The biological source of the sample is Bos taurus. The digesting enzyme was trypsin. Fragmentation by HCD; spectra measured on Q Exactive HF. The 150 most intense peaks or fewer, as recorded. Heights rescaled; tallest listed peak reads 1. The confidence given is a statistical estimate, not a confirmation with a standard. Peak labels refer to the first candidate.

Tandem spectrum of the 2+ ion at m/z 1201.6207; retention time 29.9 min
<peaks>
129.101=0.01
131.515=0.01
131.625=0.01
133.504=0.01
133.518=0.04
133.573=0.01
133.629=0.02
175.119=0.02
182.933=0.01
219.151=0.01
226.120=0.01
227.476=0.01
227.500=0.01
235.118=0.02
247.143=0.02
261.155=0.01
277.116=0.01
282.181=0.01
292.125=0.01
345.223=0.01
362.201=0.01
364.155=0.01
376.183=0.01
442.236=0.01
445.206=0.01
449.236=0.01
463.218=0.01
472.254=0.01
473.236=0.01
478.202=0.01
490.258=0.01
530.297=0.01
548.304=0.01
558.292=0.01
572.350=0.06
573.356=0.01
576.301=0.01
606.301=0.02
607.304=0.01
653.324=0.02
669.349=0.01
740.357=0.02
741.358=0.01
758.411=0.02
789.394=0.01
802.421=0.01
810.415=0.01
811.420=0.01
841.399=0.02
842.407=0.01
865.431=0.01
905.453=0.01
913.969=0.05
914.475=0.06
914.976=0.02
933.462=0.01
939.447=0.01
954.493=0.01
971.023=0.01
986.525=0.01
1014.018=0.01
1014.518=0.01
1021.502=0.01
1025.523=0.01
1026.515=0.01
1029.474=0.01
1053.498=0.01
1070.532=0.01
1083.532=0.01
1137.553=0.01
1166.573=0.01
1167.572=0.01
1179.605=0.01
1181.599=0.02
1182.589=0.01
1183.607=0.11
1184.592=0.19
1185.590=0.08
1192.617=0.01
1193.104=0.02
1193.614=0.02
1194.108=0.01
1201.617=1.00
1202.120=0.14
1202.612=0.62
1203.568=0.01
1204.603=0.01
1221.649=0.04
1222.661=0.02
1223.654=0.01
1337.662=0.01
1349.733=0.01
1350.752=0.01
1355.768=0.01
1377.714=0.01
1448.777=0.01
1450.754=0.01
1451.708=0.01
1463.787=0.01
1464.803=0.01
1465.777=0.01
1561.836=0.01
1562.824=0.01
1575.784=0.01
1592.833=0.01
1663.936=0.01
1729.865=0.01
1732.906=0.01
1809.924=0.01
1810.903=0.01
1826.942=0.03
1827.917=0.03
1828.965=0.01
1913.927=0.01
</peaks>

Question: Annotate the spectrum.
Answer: 261.155 y2 +NK | 362.201 y3 +T | 490.258 y4 +Q | 653.324 y5 +Y | 740.357 y6 +S | 841.399 y7 +T | 954.493 y8 +L | 1025.523 y9 +A | 1221.649 y11 +PV | 1349.733 y12 +K | 1463.787 y13 +N | 1592.833 y14 +E | 1729.865 y15 +H | 865.431 y15 2+ | 1826.942 y16 +P | 913.969 y16 2+ | 1014.018 y18 2+ +SL | 247.143 b2 +VF | 376.183 b3 +E | 463.218 b4 +S | 576.301 b5 +L | 810.415 b7 +PH | 939.447 b8 +E | 1053.498 b9 +N | 1181.599 b10 +K | 1377.714 b12 +PV | 1448.777 b13 +A | 1561.836 b14 +L | 129.101 y1-H2O | 472.254 y4-H2O | 473.236 y4-NH3 | 1204.603 y11-NH3 | 1575.784 y14-NH3 | 1809.924 y16-NH3 | 905.453 y16-NH3 2+ | 445.206 b4-H2O | 558.292 b5-H2O | 1732.906 b16-NH3 | 219.151 a2 | 548.304 a5 | 1192.617 prec-H2O 2+ | 1193.104 prec-NH3 2+ | 1201.617 prec 2+ | 478.202 internal PHEN | 606.301 internal PHENK | 607.304 internal PHENK iso1 | 741.358 y6 iso1 | 811.420 b7 iso1 | 842.407 y7 iso1 | 914.475 y16 2+ iso1 | 914.976 y16 2+ iso2 | 1014.518 y18 2+ iso1 | 1193.614 prec-NH3 2+ iso1 | 1194.108 prec-NH3 2+ iso2 | 1202.120 prec 2+ iso1 | 1222.661 y11 iso1 | 1223.654 y11 iso2 | 1464.803 y13 iso1

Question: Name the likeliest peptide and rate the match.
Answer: VFESLPHENKPVALTSYQTNK
Match probability: 99%

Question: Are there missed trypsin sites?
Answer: No missed cleavages.

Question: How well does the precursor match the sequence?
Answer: Error in ppm: -0.4 (calculated m/z 1201.6212).